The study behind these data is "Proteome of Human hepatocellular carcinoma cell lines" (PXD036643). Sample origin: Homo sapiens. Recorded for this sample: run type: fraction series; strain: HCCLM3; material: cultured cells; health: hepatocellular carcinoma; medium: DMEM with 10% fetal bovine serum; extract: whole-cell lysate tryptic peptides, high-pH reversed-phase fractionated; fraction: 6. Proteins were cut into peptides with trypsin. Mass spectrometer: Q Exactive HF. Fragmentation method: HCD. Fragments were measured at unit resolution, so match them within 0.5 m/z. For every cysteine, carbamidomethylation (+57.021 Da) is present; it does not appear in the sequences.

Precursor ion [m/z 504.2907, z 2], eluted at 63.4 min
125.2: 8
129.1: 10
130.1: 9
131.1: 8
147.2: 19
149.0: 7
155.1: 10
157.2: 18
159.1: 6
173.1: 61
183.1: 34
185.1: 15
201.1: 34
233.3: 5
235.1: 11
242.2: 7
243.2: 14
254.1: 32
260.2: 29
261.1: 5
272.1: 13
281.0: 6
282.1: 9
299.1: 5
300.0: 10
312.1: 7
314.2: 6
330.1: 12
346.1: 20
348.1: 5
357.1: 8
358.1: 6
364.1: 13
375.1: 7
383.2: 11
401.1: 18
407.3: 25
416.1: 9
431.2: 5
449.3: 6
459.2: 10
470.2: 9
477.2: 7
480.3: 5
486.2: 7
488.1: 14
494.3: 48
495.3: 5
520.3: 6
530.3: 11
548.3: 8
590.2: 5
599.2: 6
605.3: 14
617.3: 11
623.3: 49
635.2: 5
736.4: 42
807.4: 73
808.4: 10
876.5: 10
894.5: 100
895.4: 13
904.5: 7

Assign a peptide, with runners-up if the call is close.
* LSALESFLK | 99%

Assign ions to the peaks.
y8 = 894.5, y7 = 807.4, a2 = 173.1, y5 = 623.3, y4 = 494.3, y6 = 736.4, b2 = 201.1, b2-18 = 183.1, b3-18 = 254.1, y2 = 260.2, y3 = 407.3, y1 = 147.2, y5-18 = 605.3, y2-17 = 243.2, b3 = 272.1, y8 iso1 = 895.4, y1-18 = 129.1, y8-18 = 876.5, y7 iso1 = 808.4, y5(2+) = 312.1, y4-17 = 477.2, y2-18 = 242.2

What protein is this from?
DNA-dependent protein kinase catalytic subunit (PRKDC, P78527), residues 313 to 321.